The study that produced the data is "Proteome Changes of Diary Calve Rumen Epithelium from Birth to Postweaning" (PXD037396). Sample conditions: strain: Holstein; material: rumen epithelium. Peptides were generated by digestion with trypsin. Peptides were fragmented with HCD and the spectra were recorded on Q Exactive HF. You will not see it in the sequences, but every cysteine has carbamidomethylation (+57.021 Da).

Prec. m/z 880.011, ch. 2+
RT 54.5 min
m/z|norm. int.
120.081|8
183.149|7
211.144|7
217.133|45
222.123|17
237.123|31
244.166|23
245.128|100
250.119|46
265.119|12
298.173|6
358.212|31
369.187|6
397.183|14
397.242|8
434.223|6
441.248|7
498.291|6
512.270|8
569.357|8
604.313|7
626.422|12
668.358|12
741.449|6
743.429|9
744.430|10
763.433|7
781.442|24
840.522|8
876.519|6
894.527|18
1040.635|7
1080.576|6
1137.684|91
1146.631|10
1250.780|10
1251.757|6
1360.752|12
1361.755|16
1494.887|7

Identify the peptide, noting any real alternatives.
- TYPFLPTVVDGVLLPK 99%

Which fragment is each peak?
immonium F at 120.081, a2 at 237.123, y2 at 244.166, b2 at 265.119, int. PFL at 358.212, int. PTVV at 397.242, int. PTVVD at 512.270, y11 2+ at 569.357, b5-H2O at 604.313, y6 at 626.422, y7 at 741.449, y8 at 840.522, y10 at 1040.635, y11 at 1137.684, y12 at 1250.780, y14 at 1494.887

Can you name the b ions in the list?
b2.